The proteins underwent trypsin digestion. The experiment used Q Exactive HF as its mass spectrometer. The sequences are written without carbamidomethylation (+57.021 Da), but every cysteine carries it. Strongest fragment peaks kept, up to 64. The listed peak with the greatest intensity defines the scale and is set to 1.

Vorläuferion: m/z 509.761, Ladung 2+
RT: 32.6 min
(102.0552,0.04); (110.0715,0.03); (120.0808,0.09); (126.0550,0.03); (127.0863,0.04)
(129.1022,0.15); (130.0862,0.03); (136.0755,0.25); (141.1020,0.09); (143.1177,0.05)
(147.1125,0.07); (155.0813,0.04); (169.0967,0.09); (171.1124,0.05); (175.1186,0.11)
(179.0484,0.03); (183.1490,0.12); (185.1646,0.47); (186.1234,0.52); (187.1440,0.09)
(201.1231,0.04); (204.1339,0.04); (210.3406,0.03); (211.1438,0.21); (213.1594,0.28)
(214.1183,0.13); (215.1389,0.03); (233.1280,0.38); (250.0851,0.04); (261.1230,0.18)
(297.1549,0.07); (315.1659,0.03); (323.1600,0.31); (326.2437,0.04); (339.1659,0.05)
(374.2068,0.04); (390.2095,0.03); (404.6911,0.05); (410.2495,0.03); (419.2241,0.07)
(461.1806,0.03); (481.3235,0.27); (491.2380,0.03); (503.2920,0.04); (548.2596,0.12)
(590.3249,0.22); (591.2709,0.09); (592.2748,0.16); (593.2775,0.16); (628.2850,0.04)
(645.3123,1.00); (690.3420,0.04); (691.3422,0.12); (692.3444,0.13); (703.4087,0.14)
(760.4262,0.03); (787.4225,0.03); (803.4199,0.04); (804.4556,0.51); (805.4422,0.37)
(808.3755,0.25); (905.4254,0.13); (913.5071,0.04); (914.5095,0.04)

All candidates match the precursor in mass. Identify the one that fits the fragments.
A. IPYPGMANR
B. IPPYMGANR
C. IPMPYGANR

Option A. The matched b and y ions number 10 for A, 6 for B and 6 for C.

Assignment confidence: 99%
What each peak is: imm. Y (136.0755), y1 (175.1186), a2 (183.1490), b2 (211.1438), y6++ (323.1600), b3 (374.2068), y7++ (404.6911), y4 (491.2380), y5 (548.2596), y6-NH3 (628.2850), y6 (645.3123), y7 (808.3755), y8 (905.4254)